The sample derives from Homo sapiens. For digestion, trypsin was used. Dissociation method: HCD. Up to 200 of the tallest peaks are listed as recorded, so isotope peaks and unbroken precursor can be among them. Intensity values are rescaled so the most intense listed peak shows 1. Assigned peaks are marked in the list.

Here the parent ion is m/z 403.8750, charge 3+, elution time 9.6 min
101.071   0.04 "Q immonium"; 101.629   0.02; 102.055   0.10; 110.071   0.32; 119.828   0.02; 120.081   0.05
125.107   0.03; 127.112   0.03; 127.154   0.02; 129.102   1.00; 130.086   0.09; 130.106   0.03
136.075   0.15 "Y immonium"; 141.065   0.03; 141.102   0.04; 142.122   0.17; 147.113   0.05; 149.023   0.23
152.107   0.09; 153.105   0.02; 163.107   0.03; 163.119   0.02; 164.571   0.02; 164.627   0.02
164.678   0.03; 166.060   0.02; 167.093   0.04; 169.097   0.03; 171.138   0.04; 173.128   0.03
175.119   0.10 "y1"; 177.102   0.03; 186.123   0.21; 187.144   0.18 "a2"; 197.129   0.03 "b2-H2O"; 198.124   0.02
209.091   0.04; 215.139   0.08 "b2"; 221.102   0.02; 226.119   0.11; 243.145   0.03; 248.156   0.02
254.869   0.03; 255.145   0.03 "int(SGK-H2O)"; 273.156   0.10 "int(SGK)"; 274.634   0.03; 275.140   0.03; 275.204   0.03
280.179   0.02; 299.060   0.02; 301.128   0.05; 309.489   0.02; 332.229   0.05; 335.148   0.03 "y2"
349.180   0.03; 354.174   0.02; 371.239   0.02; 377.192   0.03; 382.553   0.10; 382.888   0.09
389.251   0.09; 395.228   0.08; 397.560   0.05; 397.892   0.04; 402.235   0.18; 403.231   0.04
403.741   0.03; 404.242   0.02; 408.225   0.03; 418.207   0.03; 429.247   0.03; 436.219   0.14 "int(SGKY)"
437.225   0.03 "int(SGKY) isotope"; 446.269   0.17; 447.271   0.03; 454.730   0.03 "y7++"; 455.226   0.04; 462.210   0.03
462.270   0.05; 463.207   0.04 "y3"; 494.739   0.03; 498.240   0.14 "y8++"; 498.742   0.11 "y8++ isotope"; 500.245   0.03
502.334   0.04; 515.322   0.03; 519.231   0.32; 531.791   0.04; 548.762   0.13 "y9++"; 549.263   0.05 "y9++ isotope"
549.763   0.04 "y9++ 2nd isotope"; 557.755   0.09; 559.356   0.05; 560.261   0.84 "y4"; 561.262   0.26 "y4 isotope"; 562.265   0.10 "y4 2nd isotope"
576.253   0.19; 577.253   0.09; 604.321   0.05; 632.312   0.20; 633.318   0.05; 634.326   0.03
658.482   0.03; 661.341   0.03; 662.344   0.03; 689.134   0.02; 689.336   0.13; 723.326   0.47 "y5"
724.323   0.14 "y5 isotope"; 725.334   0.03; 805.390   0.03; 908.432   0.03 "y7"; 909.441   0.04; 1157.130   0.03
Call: LTSGKYPQC(cam)R 0.99
Modifications: carbamidomethylation on C9 | Molecular formula: C51H84N16O16S | Calculated monoisotopic mass: 1208.5972 Da | Precursor mass error: +4.9 ppm | Source protein: Ribonuclease K6 (RNASE6, Q93091) | Position in protein: 106-115 | Taxon: Homo sapiens